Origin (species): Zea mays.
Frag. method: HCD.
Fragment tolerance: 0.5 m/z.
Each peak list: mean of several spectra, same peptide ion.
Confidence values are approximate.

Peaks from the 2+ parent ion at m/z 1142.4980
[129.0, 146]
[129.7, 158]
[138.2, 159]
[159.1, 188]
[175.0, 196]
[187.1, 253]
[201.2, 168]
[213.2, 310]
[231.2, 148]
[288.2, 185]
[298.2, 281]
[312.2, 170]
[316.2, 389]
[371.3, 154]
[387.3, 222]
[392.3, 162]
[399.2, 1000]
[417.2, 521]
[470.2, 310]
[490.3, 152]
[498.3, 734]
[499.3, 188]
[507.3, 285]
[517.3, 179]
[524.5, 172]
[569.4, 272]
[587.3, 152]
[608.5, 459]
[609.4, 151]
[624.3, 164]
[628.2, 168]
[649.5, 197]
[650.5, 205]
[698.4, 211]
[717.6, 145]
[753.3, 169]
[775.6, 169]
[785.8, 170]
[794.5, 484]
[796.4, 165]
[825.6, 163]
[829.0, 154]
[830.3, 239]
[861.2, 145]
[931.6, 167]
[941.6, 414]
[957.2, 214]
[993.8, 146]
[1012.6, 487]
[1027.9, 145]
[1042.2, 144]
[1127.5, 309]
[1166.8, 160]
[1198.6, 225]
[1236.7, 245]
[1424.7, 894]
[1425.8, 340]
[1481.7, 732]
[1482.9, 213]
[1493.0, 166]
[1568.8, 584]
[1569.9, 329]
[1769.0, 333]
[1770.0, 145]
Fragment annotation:
b(4)-H2O: 399.2
y(13): 1424.7
b(5)-H2O: 498.3
y(14): 1481.7
y(15): 1568.8
b(4): 417.2
y(9): 1012.6
y(7): 794.5
y(6): 608.5
y(8): 941.6
b(3): 316.2
y(13) isotope: 1425.8
y(17): 1769.0
y(15) isotope: 1569.9
y(10): 1127.5
y(5): 507.3
b(3)-H2O: 298.2
b(6)-H2O: 569.4
b(2): 187.1
y(11): 1198.6
y(14) isotope: 1482.9
b(7)-H2O: 698.4
b(5)-H2O isotope: 499.3
a(3): 288.2
y(4): 392.3
y(5)-NH3: 490.3
b(6): 587.3
y(6) isotope: 609.4
y(17) isotope: 1770.0
Possible identities: {"DAETVAESGPEADAFWTDASSK": "99%"}
Modified residues: none
Formula: C97H142N24O40
Explained intensity: 63%